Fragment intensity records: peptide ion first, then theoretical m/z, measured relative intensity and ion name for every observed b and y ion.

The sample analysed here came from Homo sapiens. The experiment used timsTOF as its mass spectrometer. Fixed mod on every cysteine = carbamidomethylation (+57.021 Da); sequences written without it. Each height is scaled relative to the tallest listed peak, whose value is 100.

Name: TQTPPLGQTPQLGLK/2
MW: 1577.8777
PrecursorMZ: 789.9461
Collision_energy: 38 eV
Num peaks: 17
230.114 52 b2
317.218 53 y3
331.161 31 b3
430.302 60 y4
525.267 27 b5
638.351 18 b6
655.414 48 y6
756.461 25 y7
823.431 19 b8
884.520 28 y8
924.479 22 b9
941.541 100 y9
1021.531 37 b10
1054.625 31 y10
1151.678 34 y11
1248.731 75 y12
1349.779 19 y13

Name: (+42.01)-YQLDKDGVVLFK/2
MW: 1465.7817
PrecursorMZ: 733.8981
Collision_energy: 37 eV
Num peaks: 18
294.181 89 y2
334.140 67 b2
407.265 100 y3
447.224 30 b3
506.334 91 y4
562.251 44 b4
662.424 45 y6
690.346 21 b5
777.451 36 y7
805.373 27 b6
862.394 32 b7
905.545 24 y8
961.463 43 b8
1020.572 38 y9
1060.531 59 b9
1133.656 15 y10
1173.615 36 b10
1261.715 16 y11

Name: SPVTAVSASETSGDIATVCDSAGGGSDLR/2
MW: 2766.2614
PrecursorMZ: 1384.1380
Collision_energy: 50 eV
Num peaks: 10
555.314 59 b6
604.305 70 y6
661.326 53 y7
800.415 87 b9
929.457 100 b10
934.422 79 y10
1030.505 33 b11
1094.453 50 y11
1193.521 75 y12
1478.690 49 y15

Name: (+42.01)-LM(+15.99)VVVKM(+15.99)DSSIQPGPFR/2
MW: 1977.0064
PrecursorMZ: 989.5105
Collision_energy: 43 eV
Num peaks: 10
322.187 71 y2
402.206 72 b3
476.262 38 y4
501.274 100 b4
701.373 71 y6
901.489 22 y8
990.500 65 b8
1277.648 27 b11
1378.678 31 y12
1477.747 33 y13

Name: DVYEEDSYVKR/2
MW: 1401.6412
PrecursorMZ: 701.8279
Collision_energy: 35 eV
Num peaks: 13
215.103 51 b2
303.214 44 y2
378.166 74 b3
402.282 53 y3
565.346 49 y4
636.251 70 b5
652.378 72 y5
751.278 33 b6
767.405 51 y6
838.310 39 b7
896.447 100 y7
1025.490 36 y8
1188.553 85 y9

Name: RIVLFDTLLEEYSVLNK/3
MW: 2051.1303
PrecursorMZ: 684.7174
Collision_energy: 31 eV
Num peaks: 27
261.156 47 y2
369.261 49 b3
372.724 46 b6^2+
374.240 48 y3
423.248 74 b7^2+
473.308 73 y4
479.790 32 b8^2+
482.345 80 b4
491.248 100 y8^2+
536.332 81 b9^2+
547.790 93 y9^2+
560.340 72 y5
600.853 71 b10^2+
629.413 19 b5
665.374 45 b11^2+
723.404 71 y6
744.440 78 b6
790.422 85 b13^2+
845.488 51 b7
852.446 80 y7
958.572 66 b8
981.489 85 y8
1071.656 41 b9
1094.573 42 y9
1200.699 29 b10
1207.657 53 y10
1329.741 21 b11

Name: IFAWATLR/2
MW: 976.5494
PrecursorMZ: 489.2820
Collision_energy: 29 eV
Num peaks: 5
389.251 22 y3
460.288 36 y4
646.367 52 y5
717.404 100 y6
864.473 40 y7

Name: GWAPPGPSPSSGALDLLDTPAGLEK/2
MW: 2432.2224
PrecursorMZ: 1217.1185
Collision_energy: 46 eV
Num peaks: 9
276.155 100 y2
446.261 40 y4
509.251 43 b5
566.272 34 b6
614.351 93 y6
715.398 35 y7
830.425 34 y8
1284.705 63 y12
1490.727 97 b16

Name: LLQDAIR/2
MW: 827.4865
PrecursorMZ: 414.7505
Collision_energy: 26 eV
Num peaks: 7
227.175 8 b2
288.203 11 y2
359.240 18 y3
474.267 13 y4
541.298 7 b5
602.326 100 y5
715.410 16 y6

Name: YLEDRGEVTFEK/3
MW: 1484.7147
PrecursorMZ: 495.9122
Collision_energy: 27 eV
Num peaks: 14
276.155 27 y2
423.224 37 y3
483.256 45 y8^2+
524.271 35 y4
540.770 29 y9^2+
605.291 100 y10^2+
605.791 67 b10^2+
623.340 14 y5
661.833 78 y11^2+
734.347 33 b6
752.383 22 y6
809.404 23 y7
863.389 22 b7
1063.505 15 b9